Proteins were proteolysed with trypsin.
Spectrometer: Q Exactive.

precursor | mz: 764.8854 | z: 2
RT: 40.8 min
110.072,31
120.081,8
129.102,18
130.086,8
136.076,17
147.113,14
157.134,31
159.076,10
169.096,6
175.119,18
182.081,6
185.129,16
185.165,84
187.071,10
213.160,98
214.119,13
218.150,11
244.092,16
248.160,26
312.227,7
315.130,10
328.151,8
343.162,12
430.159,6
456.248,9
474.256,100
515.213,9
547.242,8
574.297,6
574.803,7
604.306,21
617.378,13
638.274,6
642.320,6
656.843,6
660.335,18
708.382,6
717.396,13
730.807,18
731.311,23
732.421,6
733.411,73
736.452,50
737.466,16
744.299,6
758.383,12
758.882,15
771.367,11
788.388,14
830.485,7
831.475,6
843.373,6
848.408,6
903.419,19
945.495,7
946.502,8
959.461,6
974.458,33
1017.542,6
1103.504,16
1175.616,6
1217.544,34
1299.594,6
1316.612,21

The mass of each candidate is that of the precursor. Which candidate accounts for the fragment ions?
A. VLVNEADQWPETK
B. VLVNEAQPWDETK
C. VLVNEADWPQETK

A, VLVNEADQWPETK. Count the b and y ions that match: 12 for A, 9 for B and 10 for C.

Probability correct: 99%
Interpreted peaks: y4 (474.256); b2 (213.160); a2 (185.165); y10 (1217.544); y8 (974.458); y2 (248.160); y11 (1316.612); y7 (903.419); y1-18 (129.102); y5 (660.335); internal-NE (244.092); y9 (1103.504); y1 (147.113); y6 (788.388); internal-VN (214.119); internal-VNE (343.162); y6-17 (771.367); internal-AD (187.071); internal-AD-28 (159.076); internal-NEA (315.130); y4-18 (456.248); y1-17 (130.086); internal-PET (328.151); b3 (312.227); y5-18 (642.320); internal-NEAD (430.159); y11-17 (1299.594)